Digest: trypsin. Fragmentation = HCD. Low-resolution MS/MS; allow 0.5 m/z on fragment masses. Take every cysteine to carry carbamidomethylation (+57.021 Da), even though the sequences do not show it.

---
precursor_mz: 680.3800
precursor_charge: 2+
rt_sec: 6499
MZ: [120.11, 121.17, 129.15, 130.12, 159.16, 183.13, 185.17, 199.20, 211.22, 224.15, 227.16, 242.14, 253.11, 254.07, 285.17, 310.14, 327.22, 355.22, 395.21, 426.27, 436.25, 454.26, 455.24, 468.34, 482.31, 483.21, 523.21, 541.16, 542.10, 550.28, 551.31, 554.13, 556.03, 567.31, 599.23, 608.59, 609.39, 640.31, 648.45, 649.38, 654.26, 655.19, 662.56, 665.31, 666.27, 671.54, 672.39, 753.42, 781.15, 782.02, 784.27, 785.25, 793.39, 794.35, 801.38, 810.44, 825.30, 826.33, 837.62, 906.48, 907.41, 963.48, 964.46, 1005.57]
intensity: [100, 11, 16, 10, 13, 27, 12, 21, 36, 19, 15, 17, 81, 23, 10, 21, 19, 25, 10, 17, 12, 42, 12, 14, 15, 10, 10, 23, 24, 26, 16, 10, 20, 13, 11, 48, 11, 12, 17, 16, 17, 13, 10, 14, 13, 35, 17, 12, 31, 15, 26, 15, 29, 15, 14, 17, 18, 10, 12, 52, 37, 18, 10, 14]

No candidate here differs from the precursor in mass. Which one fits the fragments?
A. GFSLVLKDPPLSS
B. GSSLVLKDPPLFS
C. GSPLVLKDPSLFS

Best fit: C

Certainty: almost certain, 99%
Fragment assignments: 120.11 [imm. F]; 224.15 [b3-H2O]; 242.14 [b3]; 253.11 [y2]; 327.22 [a4]; 355.22 [b4]; 426.27 [a5]; 436.25 [b5-H2O]; 454.26 [b5]; 455.24 [b5 13C]; 550.28 [y5]; 567.31 [b6]; 608.59 [y11++]; 665.31 [y6]; 671.54 [prec-H2O++]; 793.39 [y7]; 794.35 [y7 13C]; 810.44 [b8]; 906.48 [y8]; 907.41 [y8 13C]; 1005.57 [y9]